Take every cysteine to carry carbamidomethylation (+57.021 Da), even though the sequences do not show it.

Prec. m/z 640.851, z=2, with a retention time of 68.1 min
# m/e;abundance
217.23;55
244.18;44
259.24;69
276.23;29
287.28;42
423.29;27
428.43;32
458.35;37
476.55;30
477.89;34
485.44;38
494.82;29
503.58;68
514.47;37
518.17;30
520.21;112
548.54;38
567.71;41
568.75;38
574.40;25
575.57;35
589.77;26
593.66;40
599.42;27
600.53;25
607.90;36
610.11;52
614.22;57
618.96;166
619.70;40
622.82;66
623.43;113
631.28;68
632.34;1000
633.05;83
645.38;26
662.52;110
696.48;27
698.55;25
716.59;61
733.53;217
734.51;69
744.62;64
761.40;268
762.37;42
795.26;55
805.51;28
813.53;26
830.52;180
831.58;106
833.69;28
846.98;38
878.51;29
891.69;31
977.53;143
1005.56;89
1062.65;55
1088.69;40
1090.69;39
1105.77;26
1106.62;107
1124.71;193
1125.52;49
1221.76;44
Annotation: {"520.21": "y(4)", "733.53": "y(6) +NV", "830.52": "y(7) +P", "977.53": "y(8) +F", "1124.71": "y(9) +F", "662.52": "b(5)", "761.40": "b(6) +V", "1005.56": "b(8) +PF", "1106.62": "b(9) +T", "259.24": "y(2)-NH3", "813.53": "y(7)-NH3", "287.28": "b(2)-NH3", "645.38": "b(5)-NH3", "1088.69": "b(9)-H2O", "632.34": "precursor-H2O++", "734.51": "y(6) isotope", "762.37": "b(6) isotope", "831.58": "y(7) isotope", "1125.52": "y(9) isotope"}
Plausible peptides:
- RFFPNVPFTR (prob. 99%)
Modifications: none
Theoretical neutral mass: 1279.6826 Da
Bond coverage: 8 of 9
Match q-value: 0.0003
Precursor neutral mass: 1279.687 Da

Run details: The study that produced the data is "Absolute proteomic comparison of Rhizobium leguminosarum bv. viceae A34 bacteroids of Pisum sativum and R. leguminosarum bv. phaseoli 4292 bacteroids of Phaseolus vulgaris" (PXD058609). Sample conditions: material: root nodule bacteroids. Proteins were cut into peptides with trypsin. Spectra from LTQ Orbitrap, fragmentation method CID. The fragment scans are low resolution (about ±0.5 m/z).